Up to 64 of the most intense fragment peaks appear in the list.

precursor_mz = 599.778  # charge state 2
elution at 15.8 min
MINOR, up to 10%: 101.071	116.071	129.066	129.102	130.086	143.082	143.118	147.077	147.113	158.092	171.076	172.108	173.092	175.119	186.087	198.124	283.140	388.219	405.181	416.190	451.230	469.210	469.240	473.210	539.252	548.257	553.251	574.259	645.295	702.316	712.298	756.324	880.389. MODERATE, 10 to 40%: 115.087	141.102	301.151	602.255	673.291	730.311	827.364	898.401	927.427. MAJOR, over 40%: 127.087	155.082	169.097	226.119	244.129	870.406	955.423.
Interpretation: SGDRGEAGPAGPAG
Confidence: very strong
PTMs: none | Chemical formula: C47H75N17O20 | Theoretical neutral mass: 1197.5374 Da | Share of listed intensity explained: 87% | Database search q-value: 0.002 | From protein: Collagen type I alpha 1 chain (COL1A1, A0A9L0RB71) | Observed mass: 1197.541 Da | Specificity: one end was not made by the enzyme
Fragment assignments: [(955.423, "b11"), (244.129, "y3"), (155.082, "int. GP"), (870.406, "a10"), (226.119, "y3-H2O"), (127.087, "int. GP-CO"), (169.097, "int. PA"), (730.311, "b8"), (898.401, "b10"), (927.427, "a11"), (141.102, "int. PA-CO"), (301.151, "y4"), (827.364, "b9"), (602.255, "b6"), (673.291, "b7"), (702.316, "a8"), (574.259, "a6"), (416.190, "b4"), (147.077, "y2"), (405.181, "b9-H2O++"), (645.295, "a7"), (469.210, "b11-H2O++"), (469.240, "y6"), (880.389, "b10-H2O"), (712.298, "b8-H2O"), (283.140, "y4-H2O"), (553.251, "b13-H2O++"), (129.066, "y2-H2O"), (473.210, "b5")]

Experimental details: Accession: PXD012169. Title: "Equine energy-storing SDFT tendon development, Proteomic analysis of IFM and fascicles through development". Sample organism: Equus caballus. Recorded for this sample: material: superficial digital flexor tendon fascicles; time: foetus (6-9 months gestation). Protease used: trypsin. MS used: Q Exactive.